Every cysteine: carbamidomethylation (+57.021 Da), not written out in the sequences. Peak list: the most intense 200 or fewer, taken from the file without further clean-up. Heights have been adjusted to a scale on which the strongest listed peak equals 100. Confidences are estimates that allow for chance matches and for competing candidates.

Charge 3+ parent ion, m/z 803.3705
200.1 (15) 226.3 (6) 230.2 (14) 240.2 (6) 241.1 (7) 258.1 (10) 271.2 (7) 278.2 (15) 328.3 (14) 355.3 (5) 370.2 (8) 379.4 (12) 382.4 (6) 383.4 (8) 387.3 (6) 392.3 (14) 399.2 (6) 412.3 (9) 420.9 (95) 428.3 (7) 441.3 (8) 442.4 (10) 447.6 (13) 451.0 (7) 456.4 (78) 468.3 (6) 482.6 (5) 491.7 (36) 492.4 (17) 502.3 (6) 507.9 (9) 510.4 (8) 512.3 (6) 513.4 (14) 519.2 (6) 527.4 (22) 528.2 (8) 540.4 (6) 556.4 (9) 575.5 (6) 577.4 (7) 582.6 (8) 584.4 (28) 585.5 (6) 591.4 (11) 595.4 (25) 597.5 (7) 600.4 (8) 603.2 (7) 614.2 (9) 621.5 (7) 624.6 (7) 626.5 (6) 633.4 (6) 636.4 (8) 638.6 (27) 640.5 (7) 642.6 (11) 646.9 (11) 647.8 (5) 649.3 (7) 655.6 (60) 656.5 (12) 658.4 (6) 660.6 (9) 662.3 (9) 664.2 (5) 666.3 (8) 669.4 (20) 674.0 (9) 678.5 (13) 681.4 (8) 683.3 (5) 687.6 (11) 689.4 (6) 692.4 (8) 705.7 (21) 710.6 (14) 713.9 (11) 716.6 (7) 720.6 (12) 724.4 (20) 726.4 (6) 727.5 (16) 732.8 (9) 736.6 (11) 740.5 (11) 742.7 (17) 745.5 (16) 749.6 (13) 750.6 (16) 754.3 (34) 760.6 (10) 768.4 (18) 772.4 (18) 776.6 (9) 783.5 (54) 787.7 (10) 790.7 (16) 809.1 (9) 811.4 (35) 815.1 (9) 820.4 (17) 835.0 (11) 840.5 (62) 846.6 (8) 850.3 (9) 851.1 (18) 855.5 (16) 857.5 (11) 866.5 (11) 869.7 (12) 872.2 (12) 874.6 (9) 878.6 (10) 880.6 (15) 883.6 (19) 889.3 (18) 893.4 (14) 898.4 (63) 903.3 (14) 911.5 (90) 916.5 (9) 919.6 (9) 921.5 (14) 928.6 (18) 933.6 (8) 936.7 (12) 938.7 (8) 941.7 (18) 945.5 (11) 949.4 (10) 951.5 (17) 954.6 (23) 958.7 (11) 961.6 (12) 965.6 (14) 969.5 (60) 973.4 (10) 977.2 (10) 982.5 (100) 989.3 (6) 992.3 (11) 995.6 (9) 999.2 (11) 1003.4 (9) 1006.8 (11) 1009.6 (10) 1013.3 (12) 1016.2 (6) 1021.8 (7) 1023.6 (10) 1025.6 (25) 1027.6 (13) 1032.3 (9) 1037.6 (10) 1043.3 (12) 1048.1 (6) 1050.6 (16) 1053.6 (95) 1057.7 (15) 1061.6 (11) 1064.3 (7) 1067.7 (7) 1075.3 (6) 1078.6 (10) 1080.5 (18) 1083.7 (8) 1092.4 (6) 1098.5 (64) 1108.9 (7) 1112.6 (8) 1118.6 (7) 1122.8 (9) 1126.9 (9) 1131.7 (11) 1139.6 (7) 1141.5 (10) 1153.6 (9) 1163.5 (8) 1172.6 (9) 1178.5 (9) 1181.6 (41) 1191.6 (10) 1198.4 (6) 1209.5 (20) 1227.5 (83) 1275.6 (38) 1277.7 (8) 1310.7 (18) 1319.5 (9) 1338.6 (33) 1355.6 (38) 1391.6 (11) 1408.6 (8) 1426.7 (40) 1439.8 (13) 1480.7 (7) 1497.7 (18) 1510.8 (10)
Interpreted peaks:
278.2 → y2
379.4 → y3
595.4 → y5
724.4 → y6
811.4 → y7
898.4 → y8
969.5 → y9
1098.5 → y10
1227.5 → y11
614.2 → y11²⁺
1355.6 → y12
678.5 → y12²⁺
1426.7 → y13
713.9 → y13²⁺
1497.7 → y14
749.6 → y14²⁺
513.4 → b4
584.4 → b5
328.3 → b6²⁺
783.5 → b7
392.3 → b7²⁺
840.5 → b8
420.9 → b8²⁺
911.5 → b9
456.4 → b9²⁺
982.5 → b10
491.7 → b10²⁺
1053.6 → b11
527.4 → b11²⁺
1181.6 → b12
591.4 → b12²⁺
1310.7 → b13
1439.8 → b14
720.6 → b14²⁺
1510.8 → b15
1080.5 → y10-H2O
1408.6 → y13-H2O
655.6 → b6 or b13²⁺
585.5 → b5 13C
Putative peptide: RVQEAAQGAAAQEEASSESETKM - confident
Monoisotopic mass: 2407.0921 Da | Error: -1.0 ppm | Intensity explained: 45% | Backbone bonds with an ion: 17 of 22 | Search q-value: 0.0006 | Species: Pogona vitticeps | Residues whose order the peaks leave open: R1-E4, S19-E20, K22-M23

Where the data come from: Organism: Pogona vitticeps. Proteolysis: trypsin. What were the spectra measured on? Orbitrap Fusion Lumos. Fragment m/z values are accurate only to about 0.5.